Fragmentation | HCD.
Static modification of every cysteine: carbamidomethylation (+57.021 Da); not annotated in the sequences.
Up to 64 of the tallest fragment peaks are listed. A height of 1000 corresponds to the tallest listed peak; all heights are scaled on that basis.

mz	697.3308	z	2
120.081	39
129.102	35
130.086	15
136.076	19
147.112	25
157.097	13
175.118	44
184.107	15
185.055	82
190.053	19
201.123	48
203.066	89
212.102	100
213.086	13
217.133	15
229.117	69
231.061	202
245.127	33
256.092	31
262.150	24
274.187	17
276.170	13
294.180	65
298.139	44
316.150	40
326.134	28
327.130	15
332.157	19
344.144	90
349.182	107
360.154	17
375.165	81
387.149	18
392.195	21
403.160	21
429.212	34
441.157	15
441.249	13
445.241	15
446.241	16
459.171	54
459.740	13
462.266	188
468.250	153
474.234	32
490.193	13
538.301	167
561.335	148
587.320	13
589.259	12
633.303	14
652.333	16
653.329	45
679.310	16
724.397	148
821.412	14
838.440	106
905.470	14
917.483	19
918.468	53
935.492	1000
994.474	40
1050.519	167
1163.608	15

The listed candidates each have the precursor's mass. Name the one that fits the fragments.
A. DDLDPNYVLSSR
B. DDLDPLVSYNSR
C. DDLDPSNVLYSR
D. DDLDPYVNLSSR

Option A, DDLDPNYVLSSR.

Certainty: high, 99%
Peak labels:
y1: 175.118
y2: 262.150
y3: 349.182
y4: 462.266
y5: 561.335
y6: 724.397
y7: 838.440
y8: 935.492
y8 2+: 468.250
y9: 1050.519
y10: 1163.608
b2: 231.061
b3: 344.144
b4: 459.171
y3-NH3: 332.157
y4-NH3: 445.241
y7-NH3: 821.412
y8-H2O: 917.483
y8-NH3: 918.468
y8-NH3 2+: 459.740
b3-H2O: 326.134
b4-H2O: 441.157
a2: 203.066
a3: 316.150
int. PN-CO: 184.107
int. LS: 201.123
int. PN: 212.102
int. DP: 213.086
int. DL: 229.117
int. DPN: 327.130
int. PNY: 375.165
int. PNYV: 474.234
int. DPNY: 490.193
int. PNYVL: 587.320
immonium Y: 136.076